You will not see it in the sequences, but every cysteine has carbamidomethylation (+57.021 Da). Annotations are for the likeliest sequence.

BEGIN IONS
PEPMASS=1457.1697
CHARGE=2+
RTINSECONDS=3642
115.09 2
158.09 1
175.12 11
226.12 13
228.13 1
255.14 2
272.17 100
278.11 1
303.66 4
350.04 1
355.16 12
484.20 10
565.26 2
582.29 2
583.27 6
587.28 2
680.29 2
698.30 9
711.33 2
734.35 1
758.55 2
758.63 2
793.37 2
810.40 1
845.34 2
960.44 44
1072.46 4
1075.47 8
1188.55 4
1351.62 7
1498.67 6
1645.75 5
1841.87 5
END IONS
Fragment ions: 158.09 is y1-NH3, 175.12 is y1, 226.12 is int. PQ, 228.13 is b2, 255.14 is y2-NH3, 272.17 is y2, 355.16 is int. PQE, 484.20 is int. PQEE, 565.26 is b5-NH3, 582.29 is b5, 583.27 is int. PQEEV, 587.28 is y5, 698.30 is int. PQEEVD, 711.33 is b6, 734.35 is y6, 793.37 is b7-NH3, 810.40 is b7, 960.44 is y8, 1072.46 is b9, 1075.47 is y9, 1188.55 is y10, 1351.62 is y11, 1498.67 is y12, 1645.75 is y13, 1841.87 is y15
Call: LNPQEEVDM[Oxidation]PVFFYIDPEFAEDPR (99%)
Modifications: oxidation on M9; Molecular formula: C133H189N29O43S; Monoisotopic mass: 2912.3215 Da; Error: +1.2 ppm; Explained intensity: 94%; Bonds covered: 15 of 23; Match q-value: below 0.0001; Organism: Homo sapiens; Residues whose order the peaks leave open: L1-N2, P3-E5, D8-M9, P10-V11, P17-E18, A20-D22

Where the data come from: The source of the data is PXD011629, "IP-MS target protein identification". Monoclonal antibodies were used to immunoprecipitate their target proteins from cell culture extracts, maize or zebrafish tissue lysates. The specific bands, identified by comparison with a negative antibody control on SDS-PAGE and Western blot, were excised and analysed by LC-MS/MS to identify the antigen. Sample conditions: material: SDS-PAGE gel band of immunoprecipitate; treatment: immunoprecipitation with monoclonal antibody; extract: antibody pull-down, in-gel digest. Digested with trypsin. Tandem mass spectra were obtained by HCD.